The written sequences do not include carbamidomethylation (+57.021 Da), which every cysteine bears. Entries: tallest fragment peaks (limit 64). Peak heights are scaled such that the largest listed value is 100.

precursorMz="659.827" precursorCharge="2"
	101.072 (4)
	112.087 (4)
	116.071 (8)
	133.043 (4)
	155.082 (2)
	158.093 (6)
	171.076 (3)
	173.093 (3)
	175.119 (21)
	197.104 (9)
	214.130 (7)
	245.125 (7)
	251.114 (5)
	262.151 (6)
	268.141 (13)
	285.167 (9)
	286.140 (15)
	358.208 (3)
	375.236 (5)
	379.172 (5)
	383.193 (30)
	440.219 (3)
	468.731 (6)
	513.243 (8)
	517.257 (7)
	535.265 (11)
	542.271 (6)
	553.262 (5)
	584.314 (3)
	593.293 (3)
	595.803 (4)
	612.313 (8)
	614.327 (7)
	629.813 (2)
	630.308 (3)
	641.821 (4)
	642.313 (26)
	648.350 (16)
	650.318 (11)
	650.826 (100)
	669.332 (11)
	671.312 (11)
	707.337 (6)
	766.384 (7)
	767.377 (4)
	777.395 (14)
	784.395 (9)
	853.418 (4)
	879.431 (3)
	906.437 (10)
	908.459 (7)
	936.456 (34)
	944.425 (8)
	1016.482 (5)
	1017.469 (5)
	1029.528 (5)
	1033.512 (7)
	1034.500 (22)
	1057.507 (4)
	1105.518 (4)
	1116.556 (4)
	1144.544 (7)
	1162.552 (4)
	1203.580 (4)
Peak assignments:
101.072 a1
112.087 imm(R-NH3)
133.043 imm(C(cam))
158.093 y1-NH3
175.119 y1
245.125 y2-NH3
262.151 y2
268.141 b2-NH3
285.167 b2
358.208 y3-NH3
375.236 y3
517.257 y4-H2O
535.265 y4
542.271 b4
595.803 y9^2+
648.350 y5
650.826 parent-H2O^2+
671.312 b5
766.384 b6-H2O
767.377 b6-NH3
777.395 y6
784.395 b6
906.437 y7
944.425 b7
1016.482 y8-H2O
1017.469 y8-NH3
1034.500 y8
1057.507 b8
1116.556 a9
1144.544 b9
Interpretation: QRQEELCLSR (probable, 90%)
Formula: C52H91N19O19S; Monoisotopic mass: 1317.6459 Da; Share of listed intensity explained: 56%; Cleavages seen: 9 of 9; Measured neutral mass: 1317.639 Da; Order not shown by the fragments: none

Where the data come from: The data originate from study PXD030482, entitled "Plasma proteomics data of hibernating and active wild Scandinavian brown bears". Biological source: Ursus arctos arctos. Plasma proteomics of wild subadult Scandinavian brown bears sampled during hibernation (winter) and in the active state (summer). Paired winter and summer samples from the same bears allow identification of proteins linked to hibernation physiology. Recorded for this sample: material: blood plasma (EDTA); extract: 50K MWCO filter permeate. Enzyme used for proteolysis: trypsin. Setup: Q Exactive HF, HCD.